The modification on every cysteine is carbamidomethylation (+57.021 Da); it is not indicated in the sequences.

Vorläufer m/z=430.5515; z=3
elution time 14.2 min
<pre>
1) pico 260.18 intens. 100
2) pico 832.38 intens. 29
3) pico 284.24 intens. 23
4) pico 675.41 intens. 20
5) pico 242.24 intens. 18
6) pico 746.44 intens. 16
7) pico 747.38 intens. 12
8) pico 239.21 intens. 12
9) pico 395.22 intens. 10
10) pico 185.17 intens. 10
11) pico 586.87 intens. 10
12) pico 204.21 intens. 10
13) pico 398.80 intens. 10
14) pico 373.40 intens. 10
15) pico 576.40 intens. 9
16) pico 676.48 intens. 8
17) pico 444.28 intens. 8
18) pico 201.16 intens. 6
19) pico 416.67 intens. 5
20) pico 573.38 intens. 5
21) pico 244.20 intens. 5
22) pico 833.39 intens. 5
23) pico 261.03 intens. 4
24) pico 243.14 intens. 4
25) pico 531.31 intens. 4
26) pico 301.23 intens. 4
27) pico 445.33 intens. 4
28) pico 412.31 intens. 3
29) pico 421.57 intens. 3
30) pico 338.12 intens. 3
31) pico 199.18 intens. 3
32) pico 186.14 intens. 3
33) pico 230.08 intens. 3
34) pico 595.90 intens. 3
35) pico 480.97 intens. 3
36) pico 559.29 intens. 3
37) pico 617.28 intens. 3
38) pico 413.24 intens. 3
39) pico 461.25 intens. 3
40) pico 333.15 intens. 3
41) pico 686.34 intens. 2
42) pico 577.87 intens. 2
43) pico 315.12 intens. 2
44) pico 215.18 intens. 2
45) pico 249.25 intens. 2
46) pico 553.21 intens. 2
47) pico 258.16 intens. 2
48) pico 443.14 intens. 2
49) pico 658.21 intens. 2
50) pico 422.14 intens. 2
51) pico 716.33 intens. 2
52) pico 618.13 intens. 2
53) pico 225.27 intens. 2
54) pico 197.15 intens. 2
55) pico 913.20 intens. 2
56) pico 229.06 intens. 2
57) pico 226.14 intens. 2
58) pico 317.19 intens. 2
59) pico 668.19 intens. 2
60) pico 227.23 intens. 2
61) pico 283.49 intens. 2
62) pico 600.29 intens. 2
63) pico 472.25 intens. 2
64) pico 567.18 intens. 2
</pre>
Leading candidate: VETKPCGEELK (confidence 0.90)
Modified residues: only the fixed ones; Formula: C54H92N14O20S; Bond coverage: 5 of 10; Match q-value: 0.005; Protein: RNA 3'-terminal phosphate cyclase-like protein (Rcl1, Q9JJT0); Location: 341-351; Measured neutral mass: 1288.633 Da; Order not fixed by the main ion series: P5-E9, L10-K11
Peaks accounted for: 260.18 = y2; 832.38 = y7; 242.24 = y2-H2O; 586.87 = y10-H2O 2+; 201.16 = a2; 416.67 = y7 2+; 833.39 = y7 M+1; 531.31 = y9 2+; 595.90 = y10 2+; 480.97 = y8 2+

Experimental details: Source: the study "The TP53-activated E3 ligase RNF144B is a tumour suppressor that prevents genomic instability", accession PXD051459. Species: Mus musculus. Sample conditions: material: oncogene-expressing (E1A, HRas G12V) mouse embryonic fibroblasts; genotype: control shRNA (Renilla); medium: DMEM with 10% FBS. Enzyme: trypsin. Acquisition details: instrument Orbitrap Eclipse, fragmentation HCD. Fragments were measured at unit resolution, so match them within 0.5 m/z.